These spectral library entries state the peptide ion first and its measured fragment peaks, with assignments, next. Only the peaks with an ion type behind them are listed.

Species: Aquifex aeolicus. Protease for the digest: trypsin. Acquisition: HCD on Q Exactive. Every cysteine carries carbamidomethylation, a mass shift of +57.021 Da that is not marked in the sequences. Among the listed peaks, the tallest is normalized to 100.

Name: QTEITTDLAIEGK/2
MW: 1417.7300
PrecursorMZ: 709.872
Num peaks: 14
204.134 55 y2
212.102 35 b2-H2O
215.138 17 internal IT
230.113 33 b2
315.165 29 y3-H2O
333.177 39 y3
341.146 30 b3-H2O
342.130 18 b3-NH3
455.215 20 b4-NH3
700.868 100 precursor-H2O^2+
745.409 24 y7
846.461 43 y8
947.501 79 y9
1060.587 28 y10
Confidence: 0.99

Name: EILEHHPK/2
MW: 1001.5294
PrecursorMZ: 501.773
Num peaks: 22
215.139 100 a2
225.121 10 b2-H2O
226.154 23 y2-H2O
235.119 11 internal HP
243.134 27 b2
244.166 63 y2
267.107 10 internal EH
275.126 26 internal HH
380.194 17 b6^2+
380.709 26 y6^2+
381.223 19 y3
404.169 30 internal EHH
492.769 46 precursor-H2O^2+
517.254 26 internal LEHH
518.281 17 y4
604.312 11 b5-H2O
622.324 10 b5
647.325 27 y5
741.364 12 b6-H2O
759.374 10 b6
760.414 56 y6
856.431 13 b7
Confidence: 0.99